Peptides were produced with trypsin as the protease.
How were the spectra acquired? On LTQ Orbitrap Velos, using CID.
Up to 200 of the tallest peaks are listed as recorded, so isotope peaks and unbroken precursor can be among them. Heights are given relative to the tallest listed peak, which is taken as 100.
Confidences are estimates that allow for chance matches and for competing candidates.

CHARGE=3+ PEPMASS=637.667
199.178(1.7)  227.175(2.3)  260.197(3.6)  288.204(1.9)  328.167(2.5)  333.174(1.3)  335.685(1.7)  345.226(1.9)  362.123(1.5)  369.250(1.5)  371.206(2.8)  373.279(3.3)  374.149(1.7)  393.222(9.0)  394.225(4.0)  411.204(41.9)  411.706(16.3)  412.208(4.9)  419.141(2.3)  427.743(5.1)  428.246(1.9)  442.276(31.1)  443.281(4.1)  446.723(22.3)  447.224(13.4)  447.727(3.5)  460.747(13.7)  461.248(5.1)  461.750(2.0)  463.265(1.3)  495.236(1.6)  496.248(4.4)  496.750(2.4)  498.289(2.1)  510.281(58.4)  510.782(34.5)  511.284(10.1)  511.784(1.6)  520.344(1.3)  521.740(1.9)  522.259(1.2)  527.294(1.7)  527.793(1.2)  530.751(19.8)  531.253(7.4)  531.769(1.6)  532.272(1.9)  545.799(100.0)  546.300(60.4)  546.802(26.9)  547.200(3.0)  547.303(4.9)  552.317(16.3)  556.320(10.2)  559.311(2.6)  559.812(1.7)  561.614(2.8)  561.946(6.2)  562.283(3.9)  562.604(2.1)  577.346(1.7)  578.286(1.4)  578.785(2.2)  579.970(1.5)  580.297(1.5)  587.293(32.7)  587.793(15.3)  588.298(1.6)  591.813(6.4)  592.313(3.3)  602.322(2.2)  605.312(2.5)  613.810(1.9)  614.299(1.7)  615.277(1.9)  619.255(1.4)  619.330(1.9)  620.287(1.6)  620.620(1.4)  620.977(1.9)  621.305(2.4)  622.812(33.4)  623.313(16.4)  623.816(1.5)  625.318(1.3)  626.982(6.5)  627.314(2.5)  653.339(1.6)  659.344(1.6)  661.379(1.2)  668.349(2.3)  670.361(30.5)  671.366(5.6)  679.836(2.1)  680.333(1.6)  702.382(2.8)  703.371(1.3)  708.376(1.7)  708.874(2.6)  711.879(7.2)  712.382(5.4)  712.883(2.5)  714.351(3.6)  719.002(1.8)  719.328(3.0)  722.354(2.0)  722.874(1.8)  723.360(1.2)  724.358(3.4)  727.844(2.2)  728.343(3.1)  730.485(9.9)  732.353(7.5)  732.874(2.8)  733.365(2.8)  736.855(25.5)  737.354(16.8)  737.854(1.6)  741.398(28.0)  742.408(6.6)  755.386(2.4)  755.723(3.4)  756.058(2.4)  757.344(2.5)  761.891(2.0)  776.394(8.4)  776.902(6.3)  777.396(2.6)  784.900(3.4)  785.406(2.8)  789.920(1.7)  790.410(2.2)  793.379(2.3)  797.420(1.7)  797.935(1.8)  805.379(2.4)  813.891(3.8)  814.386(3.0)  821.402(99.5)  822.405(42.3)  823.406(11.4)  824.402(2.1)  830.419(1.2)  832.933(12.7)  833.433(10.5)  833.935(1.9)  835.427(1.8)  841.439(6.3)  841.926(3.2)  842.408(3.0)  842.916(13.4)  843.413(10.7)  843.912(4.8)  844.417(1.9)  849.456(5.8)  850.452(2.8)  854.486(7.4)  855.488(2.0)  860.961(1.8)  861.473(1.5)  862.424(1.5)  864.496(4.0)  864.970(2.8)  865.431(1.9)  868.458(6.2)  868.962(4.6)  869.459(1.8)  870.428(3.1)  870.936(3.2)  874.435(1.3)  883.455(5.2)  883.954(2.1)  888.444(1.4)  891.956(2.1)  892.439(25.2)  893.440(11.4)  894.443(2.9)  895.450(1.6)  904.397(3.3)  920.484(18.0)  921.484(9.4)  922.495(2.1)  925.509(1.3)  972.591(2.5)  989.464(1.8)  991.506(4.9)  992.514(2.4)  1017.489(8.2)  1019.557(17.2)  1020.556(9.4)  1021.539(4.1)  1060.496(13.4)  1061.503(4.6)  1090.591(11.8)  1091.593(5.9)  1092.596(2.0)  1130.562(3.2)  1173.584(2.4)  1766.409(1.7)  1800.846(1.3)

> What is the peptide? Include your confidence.
LLAAEGFFAVAPDLYEGK
Estimated confidence: almost certain

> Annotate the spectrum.
199.178	a2
227.175	b2
333.174	y3
369.250	b4
411.204	y7^2
411.706	y7^2 isotope
412.208	y7^2 2nd isotope
446.723	y8^2
447.224	y8^2 isotope
447.727	y8^2 2nd isotope
498.289	b5
531.769	y10^2
532.272	y10^2 isotope
605.312	y11^2
702.382	b7
724.358	y6
821.402	y7
822.405	y7 isotope
823.406	y7 2nd isotope
824.402	y7 3rd isotope
842.916	y16^2
843.413	y16^2 isotope
843.912	y16^2 2nd isotope
844.417	y16^2 3rd isotope
849.456	b8
850.452	b8 isotope
874.435	y8-H2O
892.439	y8
893.440	y8 isotope
894.443	y8 2nd isotope
895.450	y8 3rd isotope
920.484	b9
921.484	b9 isotope
922.495	b9 2nd isotope
991.506	y9
992.514	y9 isotope
1019.557	b10
1020.556	b10 isotope
1090.591	b11
1091.593	b11 isotope
1092.596	b11 2nd isotope

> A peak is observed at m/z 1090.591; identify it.
Ion b11 is the peak at m/z 1090.591: the first 11 residues (LLAAEGFFAVA), charge 1+.

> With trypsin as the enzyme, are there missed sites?
None.

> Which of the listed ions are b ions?
b2, b4, b5, b7, b8, b9, b10 and b11.